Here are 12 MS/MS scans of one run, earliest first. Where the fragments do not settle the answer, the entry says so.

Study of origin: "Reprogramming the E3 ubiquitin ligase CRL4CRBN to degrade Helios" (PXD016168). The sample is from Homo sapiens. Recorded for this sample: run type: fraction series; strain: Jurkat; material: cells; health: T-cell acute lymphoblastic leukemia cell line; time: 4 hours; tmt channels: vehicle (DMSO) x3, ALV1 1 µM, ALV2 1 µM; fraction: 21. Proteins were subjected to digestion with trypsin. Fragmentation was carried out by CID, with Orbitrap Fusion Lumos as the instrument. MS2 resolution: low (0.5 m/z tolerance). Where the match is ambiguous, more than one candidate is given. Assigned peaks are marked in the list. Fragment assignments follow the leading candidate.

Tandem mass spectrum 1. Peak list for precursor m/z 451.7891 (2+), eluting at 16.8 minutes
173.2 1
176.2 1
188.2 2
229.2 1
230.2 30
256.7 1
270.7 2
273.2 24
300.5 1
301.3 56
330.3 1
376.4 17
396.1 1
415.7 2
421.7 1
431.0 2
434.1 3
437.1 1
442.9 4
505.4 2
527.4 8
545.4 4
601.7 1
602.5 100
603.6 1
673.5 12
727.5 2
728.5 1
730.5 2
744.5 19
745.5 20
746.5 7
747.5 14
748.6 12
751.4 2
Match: no confident match

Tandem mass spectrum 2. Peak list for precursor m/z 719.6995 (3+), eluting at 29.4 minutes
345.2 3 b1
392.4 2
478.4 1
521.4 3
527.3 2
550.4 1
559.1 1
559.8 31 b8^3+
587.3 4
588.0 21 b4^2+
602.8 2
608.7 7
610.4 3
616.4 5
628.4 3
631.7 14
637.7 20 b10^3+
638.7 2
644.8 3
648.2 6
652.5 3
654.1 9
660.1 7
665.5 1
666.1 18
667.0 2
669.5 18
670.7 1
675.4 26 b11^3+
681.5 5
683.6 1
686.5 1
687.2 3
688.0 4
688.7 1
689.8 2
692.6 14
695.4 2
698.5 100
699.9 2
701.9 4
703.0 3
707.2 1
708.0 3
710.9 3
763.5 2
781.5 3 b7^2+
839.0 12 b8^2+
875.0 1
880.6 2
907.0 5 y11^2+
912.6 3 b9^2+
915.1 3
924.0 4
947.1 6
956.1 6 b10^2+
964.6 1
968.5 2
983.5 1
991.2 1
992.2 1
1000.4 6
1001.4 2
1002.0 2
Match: [TMT6plex]-DK[TMT6plex]K[TMT6plex]DEEEDM[Oxidation]SLD
Match confidence: 75%

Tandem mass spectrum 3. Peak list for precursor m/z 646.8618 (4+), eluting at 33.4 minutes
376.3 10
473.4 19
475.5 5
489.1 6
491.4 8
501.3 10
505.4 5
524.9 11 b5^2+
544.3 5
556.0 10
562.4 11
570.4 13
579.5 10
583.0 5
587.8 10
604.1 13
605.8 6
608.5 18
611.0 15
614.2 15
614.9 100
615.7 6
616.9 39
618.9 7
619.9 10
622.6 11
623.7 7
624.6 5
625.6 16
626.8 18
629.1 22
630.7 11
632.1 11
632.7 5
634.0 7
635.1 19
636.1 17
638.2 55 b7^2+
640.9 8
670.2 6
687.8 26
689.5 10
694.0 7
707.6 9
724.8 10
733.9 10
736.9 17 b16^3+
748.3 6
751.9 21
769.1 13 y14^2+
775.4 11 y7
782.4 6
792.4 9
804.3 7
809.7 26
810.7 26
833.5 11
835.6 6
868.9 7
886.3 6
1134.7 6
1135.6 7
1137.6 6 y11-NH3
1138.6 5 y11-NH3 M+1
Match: [TMT6plex]-K[TMT6plex]VQYAPERPGPQPTAETTR
Match confidence: 35%

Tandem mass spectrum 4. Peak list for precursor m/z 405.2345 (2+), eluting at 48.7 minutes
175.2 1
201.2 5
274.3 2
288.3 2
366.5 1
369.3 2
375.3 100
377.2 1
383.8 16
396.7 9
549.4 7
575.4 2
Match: no peptide assigned

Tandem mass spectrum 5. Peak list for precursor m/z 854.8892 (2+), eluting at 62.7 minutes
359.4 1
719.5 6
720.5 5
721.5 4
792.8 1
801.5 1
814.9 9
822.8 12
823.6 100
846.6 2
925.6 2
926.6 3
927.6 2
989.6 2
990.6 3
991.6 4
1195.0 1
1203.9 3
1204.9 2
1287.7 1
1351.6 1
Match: unidentified

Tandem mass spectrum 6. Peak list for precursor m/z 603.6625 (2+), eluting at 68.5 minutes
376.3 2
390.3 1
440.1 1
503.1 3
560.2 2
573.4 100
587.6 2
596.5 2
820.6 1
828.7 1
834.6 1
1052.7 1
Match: not identified

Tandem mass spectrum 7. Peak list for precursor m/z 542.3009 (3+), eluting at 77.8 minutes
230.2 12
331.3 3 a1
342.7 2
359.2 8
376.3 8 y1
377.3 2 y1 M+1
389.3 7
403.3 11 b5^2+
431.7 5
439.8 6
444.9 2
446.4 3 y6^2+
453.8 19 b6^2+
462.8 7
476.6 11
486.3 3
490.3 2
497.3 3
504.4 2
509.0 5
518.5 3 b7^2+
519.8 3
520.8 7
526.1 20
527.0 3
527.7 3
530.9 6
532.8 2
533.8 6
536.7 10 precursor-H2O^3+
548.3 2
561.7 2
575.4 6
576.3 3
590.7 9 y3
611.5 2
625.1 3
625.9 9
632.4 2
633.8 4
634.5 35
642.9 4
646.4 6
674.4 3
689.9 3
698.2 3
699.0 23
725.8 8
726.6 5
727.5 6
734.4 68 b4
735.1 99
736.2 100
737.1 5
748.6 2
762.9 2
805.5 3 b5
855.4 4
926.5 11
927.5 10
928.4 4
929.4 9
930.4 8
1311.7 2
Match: [TMT6plex]-EM[Oxidation]DIATEITK[TMT6plex]
Match confidence: 35%

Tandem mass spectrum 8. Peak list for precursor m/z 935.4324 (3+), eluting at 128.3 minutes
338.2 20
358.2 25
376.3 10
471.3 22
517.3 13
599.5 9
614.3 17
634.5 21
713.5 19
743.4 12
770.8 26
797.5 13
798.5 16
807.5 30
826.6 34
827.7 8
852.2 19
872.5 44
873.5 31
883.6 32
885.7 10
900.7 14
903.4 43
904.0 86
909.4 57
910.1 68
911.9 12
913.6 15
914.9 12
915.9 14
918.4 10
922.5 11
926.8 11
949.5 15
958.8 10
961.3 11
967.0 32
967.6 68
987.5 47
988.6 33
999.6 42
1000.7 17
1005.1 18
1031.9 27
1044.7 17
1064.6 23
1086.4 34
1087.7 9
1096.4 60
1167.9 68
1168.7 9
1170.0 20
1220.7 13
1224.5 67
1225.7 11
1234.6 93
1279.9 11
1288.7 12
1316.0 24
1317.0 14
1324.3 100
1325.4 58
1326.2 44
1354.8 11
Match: no confident match

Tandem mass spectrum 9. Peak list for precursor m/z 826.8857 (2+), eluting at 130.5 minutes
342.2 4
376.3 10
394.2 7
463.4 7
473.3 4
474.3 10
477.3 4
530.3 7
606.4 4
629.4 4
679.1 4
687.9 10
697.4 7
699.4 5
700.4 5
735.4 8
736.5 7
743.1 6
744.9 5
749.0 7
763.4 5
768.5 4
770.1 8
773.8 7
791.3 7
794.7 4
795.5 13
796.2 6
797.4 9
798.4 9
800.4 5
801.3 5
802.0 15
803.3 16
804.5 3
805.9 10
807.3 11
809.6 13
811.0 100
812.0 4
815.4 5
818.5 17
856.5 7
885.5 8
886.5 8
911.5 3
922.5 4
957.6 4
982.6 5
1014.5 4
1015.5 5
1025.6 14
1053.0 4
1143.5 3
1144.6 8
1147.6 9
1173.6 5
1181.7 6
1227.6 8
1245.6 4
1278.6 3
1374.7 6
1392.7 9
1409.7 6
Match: not identified

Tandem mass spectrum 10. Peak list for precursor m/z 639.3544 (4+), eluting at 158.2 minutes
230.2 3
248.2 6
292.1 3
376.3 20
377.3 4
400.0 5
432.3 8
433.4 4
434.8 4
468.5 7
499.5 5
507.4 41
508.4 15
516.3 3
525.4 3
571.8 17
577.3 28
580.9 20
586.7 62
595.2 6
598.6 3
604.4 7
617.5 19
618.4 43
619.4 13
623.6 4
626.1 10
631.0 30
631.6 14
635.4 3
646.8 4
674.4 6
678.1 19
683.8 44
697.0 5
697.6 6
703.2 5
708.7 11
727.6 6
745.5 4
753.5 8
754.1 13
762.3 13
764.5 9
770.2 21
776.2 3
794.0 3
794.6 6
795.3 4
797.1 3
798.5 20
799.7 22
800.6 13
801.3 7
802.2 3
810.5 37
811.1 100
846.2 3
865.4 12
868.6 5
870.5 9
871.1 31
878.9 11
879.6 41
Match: none found

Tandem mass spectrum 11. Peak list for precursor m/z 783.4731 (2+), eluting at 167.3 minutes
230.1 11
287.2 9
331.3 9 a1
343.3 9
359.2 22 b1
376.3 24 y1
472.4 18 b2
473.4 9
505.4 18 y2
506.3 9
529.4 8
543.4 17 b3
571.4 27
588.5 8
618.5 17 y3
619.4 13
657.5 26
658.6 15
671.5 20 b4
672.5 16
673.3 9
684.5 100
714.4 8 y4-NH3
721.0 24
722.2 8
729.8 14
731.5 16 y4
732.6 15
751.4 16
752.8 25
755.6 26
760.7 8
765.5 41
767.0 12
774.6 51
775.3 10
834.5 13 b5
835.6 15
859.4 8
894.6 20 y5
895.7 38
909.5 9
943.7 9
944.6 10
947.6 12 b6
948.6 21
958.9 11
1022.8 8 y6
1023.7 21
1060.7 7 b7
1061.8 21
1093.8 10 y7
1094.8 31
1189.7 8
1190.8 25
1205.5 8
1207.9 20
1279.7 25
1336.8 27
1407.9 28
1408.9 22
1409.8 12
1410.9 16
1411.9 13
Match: [TMT6plex]-EIAQYLLEK[TMT6plex] with an M+1 precursor
Match confidence: 90%
Mods: a TMT 6/10/11-plex tag on the N-terminus and a TMT 6/10/11-plex tag on K9
Theoretical neutral mass: 1563.9278 Da
Order not shown by the fragments: none

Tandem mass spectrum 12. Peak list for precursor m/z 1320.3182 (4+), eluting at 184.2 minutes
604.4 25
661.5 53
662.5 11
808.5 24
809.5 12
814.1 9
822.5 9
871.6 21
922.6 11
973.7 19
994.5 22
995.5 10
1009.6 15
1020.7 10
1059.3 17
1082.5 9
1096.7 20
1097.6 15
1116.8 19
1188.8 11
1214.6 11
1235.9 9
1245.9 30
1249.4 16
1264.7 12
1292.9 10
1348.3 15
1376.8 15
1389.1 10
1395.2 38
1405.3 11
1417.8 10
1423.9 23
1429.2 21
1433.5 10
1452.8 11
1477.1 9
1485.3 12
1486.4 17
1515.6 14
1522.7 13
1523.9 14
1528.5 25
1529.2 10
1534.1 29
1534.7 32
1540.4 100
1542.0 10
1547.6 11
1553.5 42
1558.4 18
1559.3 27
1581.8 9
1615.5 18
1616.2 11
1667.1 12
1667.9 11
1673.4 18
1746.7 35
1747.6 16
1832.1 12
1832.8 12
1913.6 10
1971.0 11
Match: no confident match